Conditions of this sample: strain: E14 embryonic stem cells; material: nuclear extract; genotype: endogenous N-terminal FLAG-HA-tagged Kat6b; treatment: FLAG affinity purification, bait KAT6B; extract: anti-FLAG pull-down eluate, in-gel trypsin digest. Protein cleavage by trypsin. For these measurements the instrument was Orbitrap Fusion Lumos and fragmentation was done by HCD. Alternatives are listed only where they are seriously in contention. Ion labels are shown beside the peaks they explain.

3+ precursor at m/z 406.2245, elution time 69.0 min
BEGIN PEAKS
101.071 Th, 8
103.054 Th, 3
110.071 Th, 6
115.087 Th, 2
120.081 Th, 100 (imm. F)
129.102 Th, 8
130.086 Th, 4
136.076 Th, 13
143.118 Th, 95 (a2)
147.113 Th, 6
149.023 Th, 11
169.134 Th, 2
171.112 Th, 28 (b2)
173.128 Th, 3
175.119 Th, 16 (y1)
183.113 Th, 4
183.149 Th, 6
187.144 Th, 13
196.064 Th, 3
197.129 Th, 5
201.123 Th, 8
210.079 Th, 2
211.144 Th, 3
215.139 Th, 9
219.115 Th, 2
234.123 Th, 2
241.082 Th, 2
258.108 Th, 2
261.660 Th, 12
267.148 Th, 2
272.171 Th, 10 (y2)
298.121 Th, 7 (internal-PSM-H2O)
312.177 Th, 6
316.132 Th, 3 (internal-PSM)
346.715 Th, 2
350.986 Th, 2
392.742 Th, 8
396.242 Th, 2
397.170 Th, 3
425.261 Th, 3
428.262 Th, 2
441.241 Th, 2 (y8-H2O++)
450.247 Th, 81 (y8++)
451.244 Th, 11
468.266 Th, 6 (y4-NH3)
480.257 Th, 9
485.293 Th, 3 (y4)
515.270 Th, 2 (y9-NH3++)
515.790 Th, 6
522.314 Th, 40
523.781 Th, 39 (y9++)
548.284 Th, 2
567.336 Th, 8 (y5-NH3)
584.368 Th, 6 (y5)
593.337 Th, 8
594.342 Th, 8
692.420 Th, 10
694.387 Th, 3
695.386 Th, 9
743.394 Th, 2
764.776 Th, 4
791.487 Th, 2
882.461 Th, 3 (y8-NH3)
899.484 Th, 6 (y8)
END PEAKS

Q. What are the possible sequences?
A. AVFPSMVGRPR (prob. 99%)

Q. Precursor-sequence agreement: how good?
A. Using the theoretical m/z of 406.2255, one obtains an error of -2.4 ppm.